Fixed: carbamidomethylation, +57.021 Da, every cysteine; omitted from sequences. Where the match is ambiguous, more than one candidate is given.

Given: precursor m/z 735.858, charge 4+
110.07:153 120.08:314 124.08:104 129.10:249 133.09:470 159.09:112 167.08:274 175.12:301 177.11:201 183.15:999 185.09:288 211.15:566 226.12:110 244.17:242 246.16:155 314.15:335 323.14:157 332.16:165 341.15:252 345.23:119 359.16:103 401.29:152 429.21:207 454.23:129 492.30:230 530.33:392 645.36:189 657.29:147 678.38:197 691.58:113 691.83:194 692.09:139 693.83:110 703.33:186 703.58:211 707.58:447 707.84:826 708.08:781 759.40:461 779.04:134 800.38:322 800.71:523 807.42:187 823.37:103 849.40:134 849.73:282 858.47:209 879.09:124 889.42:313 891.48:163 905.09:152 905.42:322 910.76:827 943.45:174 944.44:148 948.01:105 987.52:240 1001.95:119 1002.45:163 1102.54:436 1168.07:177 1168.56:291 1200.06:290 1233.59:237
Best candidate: LPPSFPGNKDELM[+15.9949]QHMDEVNDELIR (prob. 0.60); alternatively LPPSFPGNKDELMQHM[+15.9949]DEVNDELIR (prob. 0.40)
Protein match: Epidermal growth factor receptor kinase substrate 8-like protein 2 (EPS8L2, Q9H6S3)
Position in protein: 575-599
Organism: Homo sapiens
Measured neutral mass: 2939.403 Da
Labelled peaks for the first candidate:
- 175.12: y1
- 401.29: y3
- 530.33: y4
- 645.36: y5
- 759.40: y6
- 858.47: y7
- 987.52: y8
- 1102.54: y9
- 1233.59: y10
- 823.37: y13++
- 944.44: y15++
- 1001.95: y16++
- 1200.06: y20++
- 800.38: y20+++
- 849.40: y21+++
- 910.76: y23+++
- 707.58: y24++++
- 211.15: b2
- 1168.07: y20-CH4SO++
- 183.15: a2
- 314.15: int PSF-H2O
- 332.16: int PSF
- 429.21: int PPSF
- 110.07: immonium H
- 120.08: immonium F
- 707.84: y24++++ 13C
- 708.08: y24++++ 13C2
- 800.71: y20+++ 13C
- 849.73: y21+++ 13C
- 1002.45: y16++ 13C

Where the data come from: Taxonomy: Homo sapiens. For digestion, trypsin was used. The spectra were recorded with HCD fragmentation.